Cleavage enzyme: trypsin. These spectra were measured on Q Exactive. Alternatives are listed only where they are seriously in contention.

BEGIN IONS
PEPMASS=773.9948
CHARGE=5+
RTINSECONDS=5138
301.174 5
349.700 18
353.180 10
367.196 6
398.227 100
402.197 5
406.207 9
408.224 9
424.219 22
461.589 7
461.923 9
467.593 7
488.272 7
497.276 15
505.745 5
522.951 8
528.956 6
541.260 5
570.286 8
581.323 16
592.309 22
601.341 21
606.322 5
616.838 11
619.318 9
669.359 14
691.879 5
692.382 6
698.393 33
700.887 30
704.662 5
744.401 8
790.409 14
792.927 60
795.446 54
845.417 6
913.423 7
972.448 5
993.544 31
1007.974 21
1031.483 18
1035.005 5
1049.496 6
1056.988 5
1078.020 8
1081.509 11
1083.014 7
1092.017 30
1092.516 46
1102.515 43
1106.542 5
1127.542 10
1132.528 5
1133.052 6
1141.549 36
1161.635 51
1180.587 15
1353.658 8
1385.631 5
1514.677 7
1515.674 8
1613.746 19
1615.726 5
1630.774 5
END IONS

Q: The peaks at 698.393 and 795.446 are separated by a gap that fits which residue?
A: gap=97.053; residue=proline (P); residue mass=97.053

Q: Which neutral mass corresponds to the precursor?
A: 3864.938 Da; that is (m/z − 1.00728) times 5.

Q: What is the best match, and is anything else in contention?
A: {"LADYRPEGEAPGEEVKSDAPAVPSPAAPAPTPPPSGGKR": 0.99}

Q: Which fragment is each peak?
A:
- 301.174: y6++
- 349.700: y7++
- 353.180: int(PSPA)
- 367.196: int(PAPT)
- 398.227: y8++
- 402.197: int(KSDA)
- 408.224: int(PAAPA)
- 424.219: int(PSPAA)
- 467.593: y15+++
- 488.272: y10-H2O++
- 497.276: y10++
- 528.956: y17+++
- 581.323: y12++
- 601.341: y6
- 616.838: y13++
- 619.318: b5
- 691.879: y15-H2O++
- 692.382: y15-H2O++ isotope
- 698.393: y7
- 700.887: y15++
- 704.662: b20+++
- 744.401: y16++
- 792.927: y17++
- 795.446: y8
- 845.417: b7
- 972.448: b18++
- 993.544: y10
- 1007.974: b19++
- 1031.483: b9
- 1083.014: b21-H2O++
- 1092.017: b21++
- 1092.516: b21++ isotope
- 1102.515: b10
- 1141.549: b22++
- 1161.635: y12
- 1385.631: b13
- 1514.677: b14
- 1515.674: b14 isotope
- 1613.746: b15

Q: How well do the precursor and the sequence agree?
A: The error is +2.4 ppm relative to the theoretical m/z of 773.9929.

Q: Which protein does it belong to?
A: Dihydrolipoamide acetyltransferase (ECC02_009508, A0A7J6XTZ5, Trypanosoma cruzi), residues 96 to 134.